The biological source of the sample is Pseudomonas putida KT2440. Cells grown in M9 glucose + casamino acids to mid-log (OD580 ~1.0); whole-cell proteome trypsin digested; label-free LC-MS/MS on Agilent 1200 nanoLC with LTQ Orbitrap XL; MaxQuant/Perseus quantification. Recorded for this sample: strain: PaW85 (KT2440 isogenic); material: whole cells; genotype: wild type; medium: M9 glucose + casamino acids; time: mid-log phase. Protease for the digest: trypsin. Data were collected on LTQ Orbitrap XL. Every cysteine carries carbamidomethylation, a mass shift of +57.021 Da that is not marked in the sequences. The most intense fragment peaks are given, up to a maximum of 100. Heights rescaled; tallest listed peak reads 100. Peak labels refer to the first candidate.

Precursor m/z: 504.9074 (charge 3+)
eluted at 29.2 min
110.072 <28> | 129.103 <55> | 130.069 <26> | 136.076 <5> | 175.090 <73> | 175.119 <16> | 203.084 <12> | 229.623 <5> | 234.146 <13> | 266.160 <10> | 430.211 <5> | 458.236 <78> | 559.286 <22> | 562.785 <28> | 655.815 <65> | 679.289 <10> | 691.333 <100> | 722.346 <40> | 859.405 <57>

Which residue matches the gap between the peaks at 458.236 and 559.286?
With a residue mass of 101.048, threonine (T) matches the gap of 101.050.

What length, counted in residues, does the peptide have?
It contains 13 residues.

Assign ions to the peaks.
110.072 -> Imm-H, 136.076 -> Imm-Y, 175.090 -> a2, 175.119 -> y1, 203.084 -> b2, 229.623 -> y4++, 266.160 -> int(HK), 430.211 -> y7++, 458.236 -> y4, 559.286 -> y5, 562.785 -> y9++, 655.815 -> y11++, 691.333 -> y12++, 722.346 -> y6, 859.405 -> y7

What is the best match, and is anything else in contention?
MAGEHKHYTPGER
Posterior probability: 0.99

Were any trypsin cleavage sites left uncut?
1 (after K6).

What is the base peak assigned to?
The peak at m/z 691.333 belongs to y12++, i.e. the last 12 residues (AGEHKHYTPGER), charge 2+.

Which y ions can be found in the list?
y1, y4, y5, y6, y7, y9, y11 and y12.

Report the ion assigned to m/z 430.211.
The signal at m/z 430.211 is annotated y7++: the last 7 residues (HYTPGER), charge 2+.